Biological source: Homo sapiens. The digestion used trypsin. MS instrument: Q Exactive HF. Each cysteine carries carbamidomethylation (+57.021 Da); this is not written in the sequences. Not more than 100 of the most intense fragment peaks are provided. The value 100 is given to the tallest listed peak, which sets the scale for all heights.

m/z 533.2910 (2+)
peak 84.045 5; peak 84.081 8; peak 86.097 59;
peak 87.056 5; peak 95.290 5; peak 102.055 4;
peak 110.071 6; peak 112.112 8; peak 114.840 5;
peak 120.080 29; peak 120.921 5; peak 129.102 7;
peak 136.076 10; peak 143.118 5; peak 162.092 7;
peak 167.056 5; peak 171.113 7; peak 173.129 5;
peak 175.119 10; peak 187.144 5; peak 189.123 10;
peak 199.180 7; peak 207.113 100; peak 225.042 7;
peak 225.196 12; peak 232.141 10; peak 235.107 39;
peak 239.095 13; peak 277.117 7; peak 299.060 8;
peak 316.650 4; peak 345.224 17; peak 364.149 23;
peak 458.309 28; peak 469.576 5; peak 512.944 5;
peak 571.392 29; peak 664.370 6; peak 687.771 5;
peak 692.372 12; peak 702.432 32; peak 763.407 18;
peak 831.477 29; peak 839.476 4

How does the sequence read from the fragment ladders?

The precursor at m/z 533.2910 with charge 2+ has a neutral mass of 1064.567 Da.

The y series is read from the C-terminus and starts from water plus a proton (19.018):
y1 175.119: +156.101 = R
y2 232.141: +57.022 = G
y3 345.224: +113.083 = L/I
y4 458.309: +113.085 = L/I
y5 571.392: +113.083 = L/I
y6 702.432: +131.040 = M
y7 831.477: +129.045 = E
Interval from the last y ion to the full peptide (MH+): 234.10 = tentatively A + Y, or F + S, or H + P, order unknown

Take a proton (1.007) as the start and read the b series from the N-terminus:
b2 235.107: +234.100 = tentatively A + Y, or F + S, or H + P, order unknown
b3 364.149: +129.042 = E

Combined: [gap 234.100]EMLLLGR. These steps give only the mass of each gap. L stands for leucine or isoleucine, which have the same mass.

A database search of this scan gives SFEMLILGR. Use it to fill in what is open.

- SF: calculated 234.100, observed 234.100
Peptide mass: 1064.569 Da (calculated).

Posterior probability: 99%
Fragment matches: E-H2O immonium at 84.045 | L/I immonium at 86.097 | E immonium at 102.055 | F immonium at 120.080 | internal-LG-CO at 143.118 | internal-LG at 171.113 | y1 at 175.119 | a2 at 207.113 | y2 at 232.141 | b2 at 235.107 | internal-FE at 277.117 | y3 at 345.224 | b3 at 364.149 | y4 at 458.309 | y5 at 571.392 | y6 at 702.432 | y7 at 831.477